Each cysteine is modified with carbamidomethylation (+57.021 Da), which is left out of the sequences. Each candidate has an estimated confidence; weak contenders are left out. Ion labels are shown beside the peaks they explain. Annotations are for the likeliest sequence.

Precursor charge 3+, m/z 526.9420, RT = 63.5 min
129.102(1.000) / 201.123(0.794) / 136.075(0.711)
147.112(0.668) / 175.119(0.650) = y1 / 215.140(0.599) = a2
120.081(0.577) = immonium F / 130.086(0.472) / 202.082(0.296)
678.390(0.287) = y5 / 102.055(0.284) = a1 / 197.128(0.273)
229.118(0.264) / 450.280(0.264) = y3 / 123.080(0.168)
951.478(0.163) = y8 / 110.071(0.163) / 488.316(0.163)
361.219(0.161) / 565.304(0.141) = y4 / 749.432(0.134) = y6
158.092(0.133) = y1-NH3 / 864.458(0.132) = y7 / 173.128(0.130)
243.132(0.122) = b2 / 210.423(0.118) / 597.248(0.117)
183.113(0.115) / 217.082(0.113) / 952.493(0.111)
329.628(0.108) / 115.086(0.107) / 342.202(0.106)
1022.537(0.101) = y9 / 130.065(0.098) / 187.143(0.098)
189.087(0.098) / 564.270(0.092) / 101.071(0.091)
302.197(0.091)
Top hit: ELISNASDALDKFR
How sure: 0.99
Alternatives: none found
Elemental formula: C68H111N19O24
Monoisotopic mass: 1577.8049 Da
Precursor error: -0.5 ppm
Explained intensity: 35%
Bonds covered: 9 of 13
Protein match: Heat shock protein 90 (PTTT1_LOCUS36965, A0A8J9SS28)
Protein positions: 37-50
Protein's organism: Phaeodactylum tricornutum
Neutral mass: 1577.804 Da
Order not shown by the fragments: E1-L2, I3-N5, K12-F13

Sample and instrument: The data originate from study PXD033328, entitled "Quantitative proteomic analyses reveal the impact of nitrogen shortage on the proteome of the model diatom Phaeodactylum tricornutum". Species sampled: Phaeodactylum tricornutum. Sample details: strain: Pt1 CCMP2561; material: cells; time: 7 days. The proteins underwent trypsin digestion. Spectra were recorded on Q Exactive HF using HCD fragmentation.